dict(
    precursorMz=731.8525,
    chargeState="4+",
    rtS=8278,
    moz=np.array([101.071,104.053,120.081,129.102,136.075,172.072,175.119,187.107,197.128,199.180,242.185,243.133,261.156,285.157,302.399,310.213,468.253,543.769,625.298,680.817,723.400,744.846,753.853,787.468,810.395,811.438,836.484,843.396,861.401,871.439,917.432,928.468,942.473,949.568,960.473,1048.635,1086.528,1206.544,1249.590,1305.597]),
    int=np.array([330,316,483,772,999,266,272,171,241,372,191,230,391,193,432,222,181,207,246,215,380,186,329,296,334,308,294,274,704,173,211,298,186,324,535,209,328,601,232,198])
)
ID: ESLRPYDVMDVIEQYSAGHLDMLSR - probable, 90%
Modifications: none
Monoisotopic mass: 2923.3844 Da
Error: -1.2 ppm
Matched intensity: 58%
Bond coverage: 11 of 24
Observed mass: 2923.381 Da
Fragment matches: 136.075 imm(Y), 861.401 b7, 1206.544 b10, 960.473 b8, 810.395 y14++, 101.071 imm(Q), 753.853 y13++, 1086.528 y10, 104.053 imm(M), 928.468 y8, 843.396 b7-H2O, 175.119 y1, 625.298 y11++, 1249.590 y11, 243.133 int. IE, 680.817 y12-NH3++, 917.432 y16++, 543.769 y10++, 1305.597 b11, 744.846 y13-H2O++, 942.473 b8-H2O, 468.253 b4-H2O, 871.439 y7

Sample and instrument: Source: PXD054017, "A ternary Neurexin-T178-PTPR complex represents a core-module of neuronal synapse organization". Species in the dataset: Mus musculus and Rattus norvegicus. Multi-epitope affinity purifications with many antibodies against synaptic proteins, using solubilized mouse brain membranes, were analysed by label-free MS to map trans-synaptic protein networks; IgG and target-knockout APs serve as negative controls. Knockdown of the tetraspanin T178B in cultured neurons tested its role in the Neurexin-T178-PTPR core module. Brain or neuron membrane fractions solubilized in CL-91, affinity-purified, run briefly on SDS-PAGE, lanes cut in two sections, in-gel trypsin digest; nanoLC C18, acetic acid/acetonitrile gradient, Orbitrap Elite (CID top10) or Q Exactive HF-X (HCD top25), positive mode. Recorded for this sample: material: brain membrane fraction; treatment: none (input membranes); method: Q Exactive HF-X, HCD top25. Protease used: trypsin. The spectra were recorded with HCD fragmentation.